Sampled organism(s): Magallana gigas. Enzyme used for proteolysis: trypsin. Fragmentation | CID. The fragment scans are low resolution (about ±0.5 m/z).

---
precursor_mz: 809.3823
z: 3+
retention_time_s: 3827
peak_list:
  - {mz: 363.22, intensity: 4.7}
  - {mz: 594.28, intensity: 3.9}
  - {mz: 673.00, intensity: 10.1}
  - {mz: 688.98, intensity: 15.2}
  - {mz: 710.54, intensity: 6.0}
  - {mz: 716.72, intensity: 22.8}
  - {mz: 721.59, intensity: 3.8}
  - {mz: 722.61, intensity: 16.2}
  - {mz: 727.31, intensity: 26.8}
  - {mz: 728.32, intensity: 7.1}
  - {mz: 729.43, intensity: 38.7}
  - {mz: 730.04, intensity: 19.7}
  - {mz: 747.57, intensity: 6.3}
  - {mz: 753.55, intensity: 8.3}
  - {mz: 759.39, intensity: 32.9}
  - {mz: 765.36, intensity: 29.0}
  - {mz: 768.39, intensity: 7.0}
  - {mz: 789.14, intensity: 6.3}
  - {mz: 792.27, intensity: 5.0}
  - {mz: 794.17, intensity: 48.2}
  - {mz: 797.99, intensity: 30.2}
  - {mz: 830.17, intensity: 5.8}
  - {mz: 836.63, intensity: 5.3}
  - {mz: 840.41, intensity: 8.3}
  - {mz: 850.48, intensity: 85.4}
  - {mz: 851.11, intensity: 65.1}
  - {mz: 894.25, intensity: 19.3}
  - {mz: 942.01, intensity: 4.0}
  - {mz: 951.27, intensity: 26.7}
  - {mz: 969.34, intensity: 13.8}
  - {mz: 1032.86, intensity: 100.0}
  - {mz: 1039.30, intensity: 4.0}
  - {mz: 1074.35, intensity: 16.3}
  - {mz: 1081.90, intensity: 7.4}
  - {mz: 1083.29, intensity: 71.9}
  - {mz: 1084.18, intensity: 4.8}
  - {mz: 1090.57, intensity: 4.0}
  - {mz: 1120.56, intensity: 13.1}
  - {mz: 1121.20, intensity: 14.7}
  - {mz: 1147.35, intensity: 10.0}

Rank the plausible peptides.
{"SVYFRDPDHNLIEISNYTQD": 0.99}

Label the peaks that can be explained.
| m/z | ion |
|---|---|
| 363.22 | y3 |
| 673.00 | b11++ |
| 688.98 | b17+++ |
| 722.61 | b18+++ |
| 727.31 | y6 |
| 728.32 | y6 isotope |
| 729.43 | b12++ |
| 747.57 | y18+++ |
| 765.36 | b19+++ |
| 768.39 | b6 |
| 794.17 | b13++ |
| 830.17 | y14++ |
| 840.41 | y7 |
| 850.48 | b14++ |
| 894.25 | b15++ |
| 942.01 | b16-H2O++ |
| 951.27 | b16++ |
| 969.34 | y8 |
| 1032.86 | b17++ |
| 1039.30 | y17++ |
| 1083.29 | b18++ |
| 1120.56 | y18++ |
| 1147.35 | b19++ |